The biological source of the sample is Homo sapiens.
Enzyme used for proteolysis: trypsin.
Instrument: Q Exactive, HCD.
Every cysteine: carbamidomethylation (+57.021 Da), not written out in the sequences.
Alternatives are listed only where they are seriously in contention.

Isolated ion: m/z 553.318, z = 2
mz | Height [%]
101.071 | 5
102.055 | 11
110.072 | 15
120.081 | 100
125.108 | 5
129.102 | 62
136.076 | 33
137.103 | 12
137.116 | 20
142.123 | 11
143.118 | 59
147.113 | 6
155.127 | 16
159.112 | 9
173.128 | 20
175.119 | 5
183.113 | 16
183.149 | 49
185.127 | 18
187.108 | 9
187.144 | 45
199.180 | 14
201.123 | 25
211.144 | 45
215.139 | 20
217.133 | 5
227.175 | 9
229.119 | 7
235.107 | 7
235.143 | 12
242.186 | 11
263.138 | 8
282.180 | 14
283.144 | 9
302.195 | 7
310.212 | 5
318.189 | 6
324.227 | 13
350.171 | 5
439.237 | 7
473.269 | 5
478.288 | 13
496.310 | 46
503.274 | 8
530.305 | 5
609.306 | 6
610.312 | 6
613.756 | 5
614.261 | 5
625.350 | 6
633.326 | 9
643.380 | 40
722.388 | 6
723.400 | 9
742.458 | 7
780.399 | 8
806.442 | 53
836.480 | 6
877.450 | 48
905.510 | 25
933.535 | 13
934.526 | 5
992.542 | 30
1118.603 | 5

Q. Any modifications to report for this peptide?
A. Yes. To be listed: a heavy SILAC label on R9.

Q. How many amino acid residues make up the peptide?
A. The peptide is 9 residues long.

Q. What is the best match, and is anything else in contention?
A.
#1 ISVYFPTLR(+10.01), secure

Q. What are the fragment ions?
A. 185.13 = y1 | 496.31 = y4 | 643.38 = y5 | 806.44 = y6 | 905.51 = y7 | 992.54 = y8 | 201.12 = b2 | 183.11 = b2-H2O | 282.18 = b3-H2O | 173.13 = a2 | 350.17 = internal-SVY | 120.08 = immonium F | 136.08 = immonium Y

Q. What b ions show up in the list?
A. b2.

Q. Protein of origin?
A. Putative RRN3-like protein RRN3P2 (RRN3P2, A6NIE6), residues 208 to 216; number of other genes with the same peptide: 1.

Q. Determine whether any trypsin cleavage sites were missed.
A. No missed sites.